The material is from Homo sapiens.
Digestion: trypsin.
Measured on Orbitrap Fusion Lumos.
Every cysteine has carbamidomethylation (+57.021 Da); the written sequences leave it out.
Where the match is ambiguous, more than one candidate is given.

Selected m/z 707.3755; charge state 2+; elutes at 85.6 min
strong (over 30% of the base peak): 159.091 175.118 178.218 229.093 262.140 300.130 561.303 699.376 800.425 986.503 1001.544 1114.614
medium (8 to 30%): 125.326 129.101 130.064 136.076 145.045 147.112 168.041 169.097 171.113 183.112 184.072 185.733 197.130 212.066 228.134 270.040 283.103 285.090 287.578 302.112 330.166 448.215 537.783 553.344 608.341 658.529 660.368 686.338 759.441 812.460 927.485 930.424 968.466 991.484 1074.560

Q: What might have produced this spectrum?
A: NNALNQVVLWDK [99%]

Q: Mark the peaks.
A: y_1-H2O 129.101 | y_1 147.112 | imm. W 159.091 | b_2-NH3 212.066 | b_2 229.093 | y_2 262.140 | b_3-NH3 283.103 | b_3 300.130 | y_3 448.215 | y_4 561.303 | y_5 660.368 | y_6 759.441 | y_8 1001.544 | y_9 1114.614

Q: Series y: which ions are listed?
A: y1, y2, y3, y4, y5, y6, y8 and y9.